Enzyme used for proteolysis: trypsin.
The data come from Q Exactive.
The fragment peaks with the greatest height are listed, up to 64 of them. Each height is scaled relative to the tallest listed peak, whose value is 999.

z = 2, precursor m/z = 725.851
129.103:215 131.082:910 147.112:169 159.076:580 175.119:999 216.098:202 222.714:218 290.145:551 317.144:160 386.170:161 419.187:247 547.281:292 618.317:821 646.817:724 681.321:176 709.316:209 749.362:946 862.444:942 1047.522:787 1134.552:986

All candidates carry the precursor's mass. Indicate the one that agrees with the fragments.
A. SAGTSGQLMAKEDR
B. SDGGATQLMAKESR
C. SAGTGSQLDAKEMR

A, that is, SAGTSGQLMAKEDR. Matched b and y fragment ions: 13 for A, 1 for B and 9 for C.

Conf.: 99%
Assigned peaks: y1 175.119, y10 1134.552, y6 749.362, y7 862.444, a2 131.082, y5 618.317, y9 1047.522, y12++ 646.817, b2 159.076, y2 290.145, y4 547.281, y3 419.187, b3 216.098, b5-H2O 386.170, b4 317.144